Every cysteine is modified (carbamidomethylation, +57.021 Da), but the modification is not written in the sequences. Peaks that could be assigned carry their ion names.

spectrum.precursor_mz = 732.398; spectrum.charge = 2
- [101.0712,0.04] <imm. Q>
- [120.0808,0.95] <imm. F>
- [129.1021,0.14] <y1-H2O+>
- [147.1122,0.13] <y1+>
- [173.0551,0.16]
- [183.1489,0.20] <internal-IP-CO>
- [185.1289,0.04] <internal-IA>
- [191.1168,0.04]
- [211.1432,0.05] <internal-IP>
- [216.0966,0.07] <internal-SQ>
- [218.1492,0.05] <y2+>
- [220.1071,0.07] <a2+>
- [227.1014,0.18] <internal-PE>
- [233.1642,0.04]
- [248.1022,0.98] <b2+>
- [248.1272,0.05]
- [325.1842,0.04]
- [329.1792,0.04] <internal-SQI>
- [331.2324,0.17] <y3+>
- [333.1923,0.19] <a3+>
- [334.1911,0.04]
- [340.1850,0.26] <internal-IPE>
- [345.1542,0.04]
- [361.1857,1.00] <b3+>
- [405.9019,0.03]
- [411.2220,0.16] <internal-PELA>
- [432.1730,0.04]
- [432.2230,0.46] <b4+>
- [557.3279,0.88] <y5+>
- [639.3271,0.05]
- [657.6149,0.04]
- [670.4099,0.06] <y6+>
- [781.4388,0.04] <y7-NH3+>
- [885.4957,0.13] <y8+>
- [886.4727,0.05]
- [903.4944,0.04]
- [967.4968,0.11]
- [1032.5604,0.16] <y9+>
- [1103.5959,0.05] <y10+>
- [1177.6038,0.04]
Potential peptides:
  (+43.01)-GFIAFSQIPELAK	99%
Chemical formula: C69H106N16O19 | Theoretical neutral mass: 1462.7820 Da | Share of listed intensity explained: 89% | Source protein: Lysosomal acid lipase/cholesteryl ester hydrolase (LIPA, P38571) | Residues: 180-192 | Taxon: Homo sapiens | Order taken from the database: G1-F2, S6-Q7, P9-E10

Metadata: The sample derives from Homo sapiens. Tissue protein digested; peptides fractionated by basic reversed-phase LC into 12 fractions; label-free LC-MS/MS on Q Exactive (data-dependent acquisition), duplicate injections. Recorded for this sample: material: lung tissue; clinical group: adjacent non-tumor lung; method: label-free LC-MS/MS, Q Exactive, basic reversed-phase fractionation; fraction: bRPLC fraction 11. Acquired with HCD fragmentation.